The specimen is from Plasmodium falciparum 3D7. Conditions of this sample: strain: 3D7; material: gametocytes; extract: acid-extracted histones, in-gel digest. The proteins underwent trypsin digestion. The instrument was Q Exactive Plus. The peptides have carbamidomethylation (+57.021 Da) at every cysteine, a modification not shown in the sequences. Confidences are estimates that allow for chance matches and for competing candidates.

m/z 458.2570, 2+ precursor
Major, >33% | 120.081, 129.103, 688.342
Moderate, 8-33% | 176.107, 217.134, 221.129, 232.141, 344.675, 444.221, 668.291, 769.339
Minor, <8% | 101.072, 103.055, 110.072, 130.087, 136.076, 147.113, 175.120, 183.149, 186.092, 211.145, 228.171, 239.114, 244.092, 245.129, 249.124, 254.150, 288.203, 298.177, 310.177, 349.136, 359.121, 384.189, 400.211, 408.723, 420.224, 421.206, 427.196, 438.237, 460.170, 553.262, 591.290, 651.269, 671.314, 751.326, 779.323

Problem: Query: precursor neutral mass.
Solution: Multiplying (m/z − 1.00728) by 2 gives a neutral mass of 914.499 Da.

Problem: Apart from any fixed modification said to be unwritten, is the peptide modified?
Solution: The answer is no.

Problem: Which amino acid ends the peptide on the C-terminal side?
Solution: Arginine [R].

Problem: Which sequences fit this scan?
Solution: VKPFPDGR
Conf.: 99%

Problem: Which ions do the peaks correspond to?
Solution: 175.120 y1, 232.141 y2, 444.221 y4, 591.290 y5, 688.342 y6, 344.675 y6++, 408.723 y7++, 228.171 b2, 427.196 y4-NH3, 671.314 y6-NH3, 400.211 y7-NH3++, 211.145 b2-NH3, 217.134 int. PF-CO, 245.129 int. PF, 120.081 imm. F

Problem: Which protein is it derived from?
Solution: Osmiophilic body protein G377 (PF3D7_1250100, Q8I4T3), residues 1074 to 1081.

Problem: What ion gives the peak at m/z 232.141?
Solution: Assignment for m/z 232.141: y2, i.e. the last 2 residues (GR), charge 1+.